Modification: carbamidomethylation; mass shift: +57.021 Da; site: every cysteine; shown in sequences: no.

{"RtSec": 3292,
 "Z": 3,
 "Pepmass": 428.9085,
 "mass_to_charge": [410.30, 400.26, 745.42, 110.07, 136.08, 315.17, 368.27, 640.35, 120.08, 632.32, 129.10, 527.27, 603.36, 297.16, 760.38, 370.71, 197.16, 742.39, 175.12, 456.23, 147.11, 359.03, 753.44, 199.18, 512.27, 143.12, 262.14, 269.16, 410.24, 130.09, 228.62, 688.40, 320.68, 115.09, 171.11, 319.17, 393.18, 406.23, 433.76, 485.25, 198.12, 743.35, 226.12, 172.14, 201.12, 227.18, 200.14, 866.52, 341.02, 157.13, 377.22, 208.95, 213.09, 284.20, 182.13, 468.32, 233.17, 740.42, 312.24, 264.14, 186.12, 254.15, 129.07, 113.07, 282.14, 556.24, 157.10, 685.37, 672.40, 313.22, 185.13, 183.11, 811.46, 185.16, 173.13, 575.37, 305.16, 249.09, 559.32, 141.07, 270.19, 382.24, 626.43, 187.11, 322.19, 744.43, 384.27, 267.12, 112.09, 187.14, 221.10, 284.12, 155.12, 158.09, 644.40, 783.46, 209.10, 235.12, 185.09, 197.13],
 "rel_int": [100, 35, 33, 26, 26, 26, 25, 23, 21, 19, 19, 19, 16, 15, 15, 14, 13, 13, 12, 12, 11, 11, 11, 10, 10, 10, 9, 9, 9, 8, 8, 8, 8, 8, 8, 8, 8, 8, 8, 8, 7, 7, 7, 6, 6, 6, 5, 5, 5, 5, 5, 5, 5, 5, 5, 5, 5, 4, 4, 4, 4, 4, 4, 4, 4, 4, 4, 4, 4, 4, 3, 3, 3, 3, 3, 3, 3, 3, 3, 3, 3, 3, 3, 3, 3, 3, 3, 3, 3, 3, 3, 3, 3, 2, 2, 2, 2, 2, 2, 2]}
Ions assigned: 110.07 -> immonium H, 112.09 -> immonium R-NH3, 158.09 -> y1-NH3, 175.12 -> y1, 185.09 -> b2-CH4SO, 221.10 -> a2, 228.62 -> y4^2+, 249.09 -> b2, 264.14 -> y5^2+, 319.17 -> y3, 320.68 -> y6^2+, 377.22 -> y7^2+, 433.76 -> y8^2+, 456.23 -> y4, 527.27 -> y5, 640.35 -> y6, 753.44 -> y7, 866.52 -> y8
Proposed sequence: M[+15.9949]TGILILAHGSR
Confidence: very strong, 99%
Not ruled out: -
Modifications: oxidation on M1
Formula: C55H97N17O16S
Precursor error: +1.3 ppm
Explained intensity: 18%
Backbone bonds with an ion: 8 of 11
Source protein: Cobalamin biosynthesis protein CbiX (GQ588_14570, A0A857DN39)
Residues: 1-12
Measured neutral mass: 1283.704 Da
Residues whose order the peaks leave open: M1-T2, G3-I4, G10-S11
Probably co-isolated: RYGLLHAPDMYMDK [z=4] - 147.11 -> y1, 262.14 -> y2, 393.18 -> y3, 556.24 -> y4, 603.36 -> b5, 740.42 -> b6, 811.46 -> b7

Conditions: Sample from Dehalobacter restrictus. Digested with trypsin. Spectra were recorded on Orbitrap Exploris 480 using HCD fragmentation.